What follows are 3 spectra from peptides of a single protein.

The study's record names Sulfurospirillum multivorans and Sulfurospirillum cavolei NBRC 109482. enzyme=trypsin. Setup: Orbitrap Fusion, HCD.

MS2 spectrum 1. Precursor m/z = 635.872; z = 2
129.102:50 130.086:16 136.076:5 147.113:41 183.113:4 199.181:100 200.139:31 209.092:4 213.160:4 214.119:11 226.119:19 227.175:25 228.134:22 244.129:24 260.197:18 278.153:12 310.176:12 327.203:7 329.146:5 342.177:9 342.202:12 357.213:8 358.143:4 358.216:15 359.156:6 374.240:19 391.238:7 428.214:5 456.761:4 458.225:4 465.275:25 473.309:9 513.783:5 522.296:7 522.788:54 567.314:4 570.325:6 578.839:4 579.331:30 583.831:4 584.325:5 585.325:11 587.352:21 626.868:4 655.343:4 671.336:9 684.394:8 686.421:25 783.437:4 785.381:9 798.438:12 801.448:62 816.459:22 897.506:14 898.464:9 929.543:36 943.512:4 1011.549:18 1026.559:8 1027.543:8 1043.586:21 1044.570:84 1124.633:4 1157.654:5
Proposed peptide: LIDKDVNVNIK
Estimated probability: 99%
Annotation:
| m/z | ion |
|---|---|
| 147.113 | y1 |
| 260.197 | y2 |
| 374.240 | y3 |
| 473.309 | y4 |
| 587.352 | y5 |
| 686.421 | y6 |
| 801.448 | y7 |
| 929.543 | y8 |
| 465.275 | y8++ |
| 1044.570 | y9 |
| 522.788 | y9++ |
| 1157.654 | y10 |
| 579.331 | y10++ |
| 227.175 | b2 |
| 342.202 | b3 |
| 585.325 | b5 |
| 684.394 | b6 |
| 798.438 | b7 |
| 897.506 | b8 |
| 1011.549 | b9 |
| 1124.633 | b10 |
| 129.102 | y1-H2O |
| 130.086 | y1-NH3 |
| 357.213 | y3-NH3 |
| 570.325 | y5-NH3 |
| 783.437 | y7-H2O |
| 456.761 | y8-NH3++ |
| 1026.559 | y9-H2O |
| 1027.543 | y9-NH3 |
| 513.783 | y9-H2O++ |
| 567.314 | b5-H2O |
| 199.181 | a2 |
| 626.868 | precursor-H2O++ |
| 200.139 | int(NI-CO) |
| 214.119 | int(VN) |
| 228.134 | int(NI) |
| 244.129 | int(DK) |
| 327.203 | int(VNI) |
| 329.146 | int(DVN) |
| 359.156 | int(DKD) |
| 428.214 | int(DVNV) |
| 458.225 | int(DKDV) |

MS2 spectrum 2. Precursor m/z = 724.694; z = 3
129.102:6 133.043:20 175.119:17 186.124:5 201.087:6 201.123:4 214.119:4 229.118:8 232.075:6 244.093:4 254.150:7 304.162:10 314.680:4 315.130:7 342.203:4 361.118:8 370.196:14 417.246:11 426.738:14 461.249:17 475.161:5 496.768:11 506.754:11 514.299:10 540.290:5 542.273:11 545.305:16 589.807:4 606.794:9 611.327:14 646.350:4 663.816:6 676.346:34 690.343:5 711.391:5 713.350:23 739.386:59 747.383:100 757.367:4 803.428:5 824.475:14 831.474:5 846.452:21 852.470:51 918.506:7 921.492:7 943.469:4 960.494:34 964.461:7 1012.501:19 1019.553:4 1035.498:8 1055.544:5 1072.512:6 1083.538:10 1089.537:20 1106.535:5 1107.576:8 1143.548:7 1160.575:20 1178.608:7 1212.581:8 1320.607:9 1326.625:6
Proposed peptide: RPQASAQLC(cam)AENVAMQLER
Estimated probability: 99%
Annotation:
| m/z | ion |
|---|---|
| 175.119 | y1 |
| 304.162 | y2 |
| 417.246 | y3 |
| 545.305 | y4 |
| 676.346 | y5 |
| 747.383 | y6 |
| 846.452 | y7 |
| 960.494 | y8 |
| 1089.537 | y9 |
| 1160.575 | y10 |
| 1320.607 | y11 |
| 540.290 | b5 |
| 611.327 | b6 |
| 739.386 | b7 |
| 370.196 | b7++ |
| 852.470 | b8 |
| 426.738 | b8++ |
| 1012.501 | b9 |
| 506.754 | b9++ |
| 1083.538 | b10 |
| 542.273 | b10++ |
| 1212.581 | b11 |
| 606.794 | b11++ |
| 1326.625 | b12 |
| 663.816 | b12++ |
| 713.350 | b13++ |
| 943.469 | y8-NH3 |
| 1072.512 | y9-NH3 |
| 1143.548 | y10-NH3 |
| 711.391 | a7 |
| 824.475 | a8 |
| 1055.544 | a10 |
| 186.124 | int(NV-CO) |
| 201.087 | int(AE) |
| 214.119 | int(NV) |
| 232.075 | int(C(cam)A) |
| 244.093 | int(EN) |
| 315.130 | int(AEN) |
| 361.118 | int(C(cam)AE) |
| 475.161 | int(C(cam)AEN) |
| 133.043 | immonium C(cam) |

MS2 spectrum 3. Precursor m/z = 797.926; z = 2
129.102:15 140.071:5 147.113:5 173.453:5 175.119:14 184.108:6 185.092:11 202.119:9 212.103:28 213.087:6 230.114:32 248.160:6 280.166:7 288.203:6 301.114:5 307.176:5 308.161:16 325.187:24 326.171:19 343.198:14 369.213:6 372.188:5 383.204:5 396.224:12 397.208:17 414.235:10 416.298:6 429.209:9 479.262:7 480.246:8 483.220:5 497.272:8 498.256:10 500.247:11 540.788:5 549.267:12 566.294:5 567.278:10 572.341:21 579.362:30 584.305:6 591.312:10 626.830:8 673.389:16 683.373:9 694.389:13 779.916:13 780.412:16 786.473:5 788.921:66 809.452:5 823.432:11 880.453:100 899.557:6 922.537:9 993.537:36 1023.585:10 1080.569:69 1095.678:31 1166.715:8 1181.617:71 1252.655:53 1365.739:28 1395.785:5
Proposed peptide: QTLATSIGEDYKIR
Estimated probability: 99%
Annotation:
| m/z | ion |
|---|---|
| 175.119 | y1 |
| 288.203 | y2 |
| 416.298 | y3 |
| 579.362 | y4 |
| 694.389 | y5 |
| 823.432 | y6 |
| 880.453 | y7 |
| 993.537 | y8 |
| 497.272 | y8++ |
| 1080.569 | y9 |
| 540.788 | y9++ |
| 1181.617 | y10 |
| 591.312 | y10++ |
| 1252.655 | y11 |
| 626.830 | y11++ |
| 1365.739 | y12 |
| 683.373 | y12++ |
| 230.114 | b2 |
| 343.198 | b3 |
| 414.235 | b4 |
| 212.103 | b2-H2O |
| 213.087 | b2-NH3 |
| 325.187 | b3-H2O |
| 326.171 | b3-NH3 |
| 396.224 | b4-H2O |
| 397.208 | b4-NH3 |
| 498.256 | b5-NH3 |
| 584.305 | b6-H2O |
| 202.119 | a2 |
| 788.921 | precursor-H2O++ |
Apparently also in the isolation window: KANDAPVLITPNLTK, charge 2, m/z 797.96; its peaks: y1 147.113, y2 248.160, b4 429.209, b5 500.247, y5 572.341, y6 673.389, y7 786.473, b8 809.452, y8 899.557, b9 922.537, b10 1023.585, y10 1095.678, y11 1166.715, y13 1395.785

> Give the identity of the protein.
Small ribosomal subunit protein uS3 (rpsC, A0AA86APC0, Sulfurospirillum multivorans).

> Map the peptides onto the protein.
QTLATSIGEDYKIR (27-40), LIDKDVNVNIK (94-104), RPQASAQLCAENVAMQLER (108-126).

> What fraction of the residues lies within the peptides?
44 out of 237 residues (19%).